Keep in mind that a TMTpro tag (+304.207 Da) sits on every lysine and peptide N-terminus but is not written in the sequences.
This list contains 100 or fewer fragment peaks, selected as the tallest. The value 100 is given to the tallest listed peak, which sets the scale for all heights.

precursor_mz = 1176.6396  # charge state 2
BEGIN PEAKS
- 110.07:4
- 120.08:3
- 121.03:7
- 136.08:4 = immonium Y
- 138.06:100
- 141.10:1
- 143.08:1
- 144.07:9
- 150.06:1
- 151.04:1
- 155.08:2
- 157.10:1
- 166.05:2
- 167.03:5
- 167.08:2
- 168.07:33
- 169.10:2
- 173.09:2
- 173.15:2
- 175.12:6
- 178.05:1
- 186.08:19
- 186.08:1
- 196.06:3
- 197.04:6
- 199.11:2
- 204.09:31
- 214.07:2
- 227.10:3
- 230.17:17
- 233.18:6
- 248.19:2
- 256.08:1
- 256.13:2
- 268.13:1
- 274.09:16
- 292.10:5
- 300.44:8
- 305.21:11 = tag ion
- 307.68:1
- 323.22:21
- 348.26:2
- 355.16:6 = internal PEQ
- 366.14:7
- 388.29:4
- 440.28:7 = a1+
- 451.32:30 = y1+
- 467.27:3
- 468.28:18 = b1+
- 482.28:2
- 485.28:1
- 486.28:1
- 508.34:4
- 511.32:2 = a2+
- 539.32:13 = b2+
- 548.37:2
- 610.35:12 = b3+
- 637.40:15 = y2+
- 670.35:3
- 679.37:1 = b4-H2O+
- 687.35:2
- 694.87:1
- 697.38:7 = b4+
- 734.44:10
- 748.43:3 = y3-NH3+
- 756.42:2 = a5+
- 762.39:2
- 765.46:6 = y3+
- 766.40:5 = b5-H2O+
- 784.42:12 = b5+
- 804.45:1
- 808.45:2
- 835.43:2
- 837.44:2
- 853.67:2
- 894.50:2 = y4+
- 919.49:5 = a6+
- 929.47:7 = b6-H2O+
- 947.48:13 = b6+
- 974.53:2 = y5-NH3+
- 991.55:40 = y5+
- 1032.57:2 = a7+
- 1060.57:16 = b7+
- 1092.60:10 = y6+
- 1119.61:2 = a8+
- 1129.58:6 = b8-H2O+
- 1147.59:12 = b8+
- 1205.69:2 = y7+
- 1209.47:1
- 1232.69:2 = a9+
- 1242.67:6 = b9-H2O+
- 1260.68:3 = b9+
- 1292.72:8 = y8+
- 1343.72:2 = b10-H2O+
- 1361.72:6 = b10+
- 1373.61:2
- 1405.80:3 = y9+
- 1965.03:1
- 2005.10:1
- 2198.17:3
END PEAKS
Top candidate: YAASSYLSLTPEQWK
Est. probability: 0.99
Chemical formula: C97[13C]14H168N20[15N]4O31 | Calculated monoisotopic mass: 2351.2658 Da | Error: -0.5 ppm | Explained intensity: 43% | Cleavages seen: 14 of 14 | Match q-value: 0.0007 | Neutral mass: 2351.265 Da | Order not shown by the fragments: none

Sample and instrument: Sample from Homo sapiens. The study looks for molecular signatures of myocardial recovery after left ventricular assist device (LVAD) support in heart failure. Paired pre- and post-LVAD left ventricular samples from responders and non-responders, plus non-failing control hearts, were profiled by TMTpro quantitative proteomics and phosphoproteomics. SP3 digestion with Lys-C/trypsin, serial TiO2 then Fe-NTA phosphopeptide enrichment, TMTpro labelling, high-pH reversed-phase fractionation into 12 fractions, nanoLC C18 on Q Exactive HF-X, MS2 by HCD. Experimental condition: material: left ventricular myocardium. Protease for the digest: trypsin. Spectrometer: Q Exactive HF-X. Note that fragments of known charge are reported as if singly charged.